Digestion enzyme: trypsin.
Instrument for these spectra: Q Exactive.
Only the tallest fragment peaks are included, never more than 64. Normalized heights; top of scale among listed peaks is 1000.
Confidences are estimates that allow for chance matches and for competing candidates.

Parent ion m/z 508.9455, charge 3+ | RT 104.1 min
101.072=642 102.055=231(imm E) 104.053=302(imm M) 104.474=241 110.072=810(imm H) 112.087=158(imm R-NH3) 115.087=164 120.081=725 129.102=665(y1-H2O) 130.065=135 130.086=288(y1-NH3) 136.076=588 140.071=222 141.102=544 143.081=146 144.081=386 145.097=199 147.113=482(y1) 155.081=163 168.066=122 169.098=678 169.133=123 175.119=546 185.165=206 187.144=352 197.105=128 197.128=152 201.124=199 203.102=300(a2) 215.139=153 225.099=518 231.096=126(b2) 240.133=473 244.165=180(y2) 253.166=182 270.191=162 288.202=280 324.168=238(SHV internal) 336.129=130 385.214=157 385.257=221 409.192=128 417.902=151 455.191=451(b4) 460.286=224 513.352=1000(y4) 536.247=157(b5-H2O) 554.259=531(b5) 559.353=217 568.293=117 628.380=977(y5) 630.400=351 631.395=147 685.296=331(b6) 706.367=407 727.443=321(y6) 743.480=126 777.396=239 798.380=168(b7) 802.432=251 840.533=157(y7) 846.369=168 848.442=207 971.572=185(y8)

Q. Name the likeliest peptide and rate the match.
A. TESHVMLVDLRPK
Posterior probability: 99%
Likely co-fragmented peptide: APAAPSIMMK, 2+, precursor 508.77. Ions: b2 169.098, b3 240.133, y3 409.192, y6 706.367, y7 777.396, y8 848.442